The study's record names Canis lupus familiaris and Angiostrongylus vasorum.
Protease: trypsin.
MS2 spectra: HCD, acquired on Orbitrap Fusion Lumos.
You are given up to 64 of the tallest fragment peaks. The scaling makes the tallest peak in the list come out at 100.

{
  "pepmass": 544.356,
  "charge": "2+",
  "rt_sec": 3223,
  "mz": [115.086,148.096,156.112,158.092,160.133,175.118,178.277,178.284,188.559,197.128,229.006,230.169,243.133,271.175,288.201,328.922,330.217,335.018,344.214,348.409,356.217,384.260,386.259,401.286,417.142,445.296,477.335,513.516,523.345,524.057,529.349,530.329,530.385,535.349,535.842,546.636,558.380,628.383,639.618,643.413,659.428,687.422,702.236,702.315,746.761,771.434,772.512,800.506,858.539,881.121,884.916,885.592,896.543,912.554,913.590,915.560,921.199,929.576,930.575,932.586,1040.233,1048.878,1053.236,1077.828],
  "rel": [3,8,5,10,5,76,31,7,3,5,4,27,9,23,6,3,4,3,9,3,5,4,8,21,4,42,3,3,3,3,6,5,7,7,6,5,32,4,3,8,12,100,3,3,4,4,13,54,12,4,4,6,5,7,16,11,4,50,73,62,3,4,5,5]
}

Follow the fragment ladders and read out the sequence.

The precursor appears at m/z 544.356 with charge 2+; its neutral mass is 1086.697 Da.

y ladder from the C-terminus, baseline water + proton = 19.018:
y1 175.118: +156.100 = R
y2 288.201: +113.083 = L/I
y3 401.286: +113.085 = L/I
y4 530.329: +129.043 = E
y5 643.413: +113.084 = L/I
Between the last y ion and the whole peptide (MH+): 444.29 = possibly K(+229.16) + S

b ions read from the N-terminal end; the starting point is a proton (1.007):
b2 445.296: +444.289 = possibly K(+229.16) + S
b3 558.380: +113.084 = L/I
b4 687.422: +129.042 = E
b5 800.506: +113.084 = L/I
b6 913.590: +113.084 = L/I
How far from the last b ion to MH+ minus water? 156.10 = R

These singly charged ions give only part of the sequence: <gap 444.289>LELLR. L stands for leucine or isoleucine, which have the same mass.

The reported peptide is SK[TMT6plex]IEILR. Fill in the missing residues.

444.289 Da is SK[TMT6plex], whose residues add up to 444.290.
Total: 1086.696 Da calculated, 1086.697 Da from the precursor.

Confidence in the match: 95%
Peak assignments:
y1 175.118
y2 288.201
y3 401.286
y4 530.329
y5 643.413
b2 445.296
b3 558.380
b4 687.422
b4++ 344.214
b5 800.506
b6 913.590
y1-NH3 158.092
y2-NH3 271.175
y3-NH3 384.260
a3 530.385
a4 659.428
a5 772.512
a6 885.592
parent-H2O++ 535.349
parent-NH3++ 535.842
IE internal 243.133
IEI internal 356.217
whole tag 230.169